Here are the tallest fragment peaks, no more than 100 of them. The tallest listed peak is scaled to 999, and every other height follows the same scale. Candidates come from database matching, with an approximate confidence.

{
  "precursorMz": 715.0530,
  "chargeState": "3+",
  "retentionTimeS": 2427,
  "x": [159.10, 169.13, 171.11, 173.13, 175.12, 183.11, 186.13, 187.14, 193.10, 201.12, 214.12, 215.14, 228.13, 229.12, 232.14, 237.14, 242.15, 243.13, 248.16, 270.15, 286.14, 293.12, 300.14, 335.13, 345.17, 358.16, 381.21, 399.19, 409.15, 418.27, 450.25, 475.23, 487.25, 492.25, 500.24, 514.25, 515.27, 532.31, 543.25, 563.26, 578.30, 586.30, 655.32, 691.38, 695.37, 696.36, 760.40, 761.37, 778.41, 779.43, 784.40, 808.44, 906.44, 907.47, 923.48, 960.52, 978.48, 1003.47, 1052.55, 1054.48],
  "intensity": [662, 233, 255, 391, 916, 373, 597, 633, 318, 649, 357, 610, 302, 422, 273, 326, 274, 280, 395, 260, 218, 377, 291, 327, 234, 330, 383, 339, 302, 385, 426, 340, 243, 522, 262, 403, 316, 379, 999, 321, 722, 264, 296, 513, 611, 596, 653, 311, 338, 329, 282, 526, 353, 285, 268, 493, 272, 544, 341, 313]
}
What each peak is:
186.13  a2+
201.12  y4-NH3++
214.12  b2+
248.16  y2+
335.13  internal YNG
358.16  internal LED
418.27  y4+
450.25  b4+
532.31  y5+
578.30  b5+
691.38  b6+
695.37  y6+
760.40  b7-H2O+
778.41  b7+
906.44  y8-NH3+
907.47  y16-NH3++
923.48  y8+
960.52  b9-H2O+
Likeliest peptide: NVVHQLSVTLEDLYNGITK
Estimated probability: 0.99
Molecular formula: C95H155N25O31
Calculated mass: 2142.1321 Da
Mass error: +2.4 ppm
Explained intensity: 33%
Backbone bonds with an ion: 10 of 18
Protein's organism: Mus musculus
Precursor neutral mass: 2142.137 Da
Order not shown by the fragments: N1-V2, V3-H4, V8-E11, D12-L13, G16-I17, T18-K19

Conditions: Sample from Mus musculus. Sample conditions: strain: C57BL/6J; material: retina; extract: global proteome (no glycan enrichment). Digest: trypsin. Instrument = LTQ Orbitrap Velos.